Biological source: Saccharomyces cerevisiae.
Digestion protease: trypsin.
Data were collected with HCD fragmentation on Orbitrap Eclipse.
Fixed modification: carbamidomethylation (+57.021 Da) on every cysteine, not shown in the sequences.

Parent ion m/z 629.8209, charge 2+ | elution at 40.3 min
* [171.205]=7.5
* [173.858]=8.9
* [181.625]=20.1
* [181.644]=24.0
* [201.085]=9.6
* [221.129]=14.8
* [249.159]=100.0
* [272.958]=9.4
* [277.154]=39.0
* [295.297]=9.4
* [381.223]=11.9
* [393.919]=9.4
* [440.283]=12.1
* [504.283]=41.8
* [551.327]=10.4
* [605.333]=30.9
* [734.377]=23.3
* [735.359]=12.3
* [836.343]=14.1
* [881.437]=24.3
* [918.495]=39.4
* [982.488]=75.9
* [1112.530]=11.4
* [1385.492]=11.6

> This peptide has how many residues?
It contains 10 residues.

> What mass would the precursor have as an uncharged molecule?
Taking the proton mass 1.00728 off the m/z and then multiplying by 2 gives 1257.627 Da.

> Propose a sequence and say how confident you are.
YITFETPIM(ox)K, 99%

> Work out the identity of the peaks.
249.159 = a2 | 982.488 = y8 | 504.283 = y4 | 918.495 = y8-CH4SO | 277.154 = b2 | 605.333 = y5 | 881.437 = y7 | 734.377 = y6 | 440.283 = y4-CH4SO | 1112.530 = b9

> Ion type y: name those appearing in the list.
y4, y5, y6, y7 and y8.

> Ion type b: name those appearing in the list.
b2 and b9.